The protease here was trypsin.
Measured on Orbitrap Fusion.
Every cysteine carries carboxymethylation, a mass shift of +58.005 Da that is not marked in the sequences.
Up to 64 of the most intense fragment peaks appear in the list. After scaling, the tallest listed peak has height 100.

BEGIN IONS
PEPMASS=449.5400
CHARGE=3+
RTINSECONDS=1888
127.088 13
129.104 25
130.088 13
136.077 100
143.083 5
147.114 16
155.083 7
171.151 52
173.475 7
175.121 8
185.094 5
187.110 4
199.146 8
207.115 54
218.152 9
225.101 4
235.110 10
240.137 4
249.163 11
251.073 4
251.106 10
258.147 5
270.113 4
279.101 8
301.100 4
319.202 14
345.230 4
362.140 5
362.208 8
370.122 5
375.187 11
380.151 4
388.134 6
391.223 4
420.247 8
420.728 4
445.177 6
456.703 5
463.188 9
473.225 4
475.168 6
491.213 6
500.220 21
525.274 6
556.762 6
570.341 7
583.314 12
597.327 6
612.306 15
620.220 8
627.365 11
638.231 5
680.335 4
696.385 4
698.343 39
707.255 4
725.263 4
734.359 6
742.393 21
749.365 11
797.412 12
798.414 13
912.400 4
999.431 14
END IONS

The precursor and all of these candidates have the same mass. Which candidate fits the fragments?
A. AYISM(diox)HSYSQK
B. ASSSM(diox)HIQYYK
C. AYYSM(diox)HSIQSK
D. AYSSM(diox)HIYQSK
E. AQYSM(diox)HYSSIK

Option A: AYISM(diox)HSYSQK. Number of matched b and y ions: 12 for A, 1 for B, 4 for C, 5 for D and 2 for E.

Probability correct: 90%
Marked peaks: 147.114 y1+, 362.208 y3+, 525.274 y4+, 612.306 y5+, 749.365 y6+, 375.187 y6++, 912.400 y7+, 456.703 y7++, 999.431 y8+, 500.220 y8++, 556.762 y9++, 235.110 b2+, 129.104 y1-H2O+, 130.088 y1-NH3+, 258.147 y2-NH3+, 491.213 y8-H2O++, 207.115 a2+, 225.101 internal-HS, 251.073 internal-SM(diox), 251.106 internal-SY, 301.100 internal-M(diox)H, 370.122 internal-SM(diox)H-H2O, 388.134 internal-SM(diox)H, 475.168 internal-SM(diox)HS, 136.077 imm(Y)